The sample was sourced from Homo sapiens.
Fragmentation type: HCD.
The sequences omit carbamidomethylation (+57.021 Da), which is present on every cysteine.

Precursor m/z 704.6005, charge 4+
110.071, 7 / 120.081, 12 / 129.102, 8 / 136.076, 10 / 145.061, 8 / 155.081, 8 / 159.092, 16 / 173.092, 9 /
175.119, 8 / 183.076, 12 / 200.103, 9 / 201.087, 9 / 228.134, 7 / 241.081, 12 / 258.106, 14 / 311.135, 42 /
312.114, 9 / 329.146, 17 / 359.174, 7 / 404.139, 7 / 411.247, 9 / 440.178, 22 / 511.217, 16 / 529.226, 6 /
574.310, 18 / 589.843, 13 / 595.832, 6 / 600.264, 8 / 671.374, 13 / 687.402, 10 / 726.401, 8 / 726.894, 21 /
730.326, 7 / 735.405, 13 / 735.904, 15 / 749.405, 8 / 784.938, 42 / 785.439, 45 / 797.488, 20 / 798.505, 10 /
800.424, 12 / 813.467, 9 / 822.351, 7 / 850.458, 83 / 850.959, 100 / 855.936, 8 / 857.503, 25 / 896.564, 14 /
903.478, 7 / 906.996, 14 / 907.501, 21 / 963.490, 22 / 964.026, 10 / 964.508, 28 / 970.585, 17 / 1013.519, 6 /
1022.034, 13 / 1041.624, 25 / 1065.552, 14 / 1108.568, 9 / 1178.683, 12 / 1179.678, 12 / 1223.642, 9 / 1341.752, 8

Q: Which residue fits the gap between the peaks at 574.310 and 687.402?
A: Between the peaks lies a gap of 113.092, matching leucine or isoleucine (L/I), for which the residue mass is 113.084.

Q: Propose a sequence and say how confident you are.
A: EAQEAASSDNIMVQYHALGLLYHVR
Posterior probability: 99%

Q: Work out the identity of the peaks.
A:
175.119,y1
411.247,y3
574.310,y4
687.402,y5
857.503,y7
970.585,y8
1041.624,y9
1178.683,y10
589.843,y10 2+
1341.752,y11
671.374,y11 2+
735.405,y12 2+
784.938,y13 2+
850.458,y14 2+
906.996,y15 2+
964.026,y16 2+
1108.568,y19 2+
201.087,b2
329.146,b3
529.226,b5
600.264,b6
726.894,y12-NH3 2+
183.076,b2-H2O
311.135,b3-H2O
440.178,b4-H2O
511.217,b5-H2O
173.092,a2
200.103,internal-AQ
228.134,internal-NI
258.106,internal-QE
359.174,internal-NIM
404.139,internal-SSDN
110.071,imm H
136.076,imm Y
735.904,y12 2+ iso1
785.439,y13 2+ iso1
850.959,y14 2+ iso1
907.501,y15 2+ iso1
1179.678,y10 iso1

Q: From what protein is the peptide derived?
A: Coatomer subunit gamma-1 (COPG1, Q9Y678), residues 180 to 204.

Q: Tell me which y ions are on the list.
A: y1, y3, y4, y5, y7, y8, y9, y10, y11, y12, y13, y14, y15, y16 and y19.

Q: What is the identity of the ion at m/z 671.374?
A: The peak at m/z 671.374 comes from y11 2+, that is, the last 11 residues (YHALGLLYHVR), charge 2+.

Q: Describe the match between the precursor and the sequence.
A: Against the calculated m/z of 704.6013, the error is -1.1 ppm.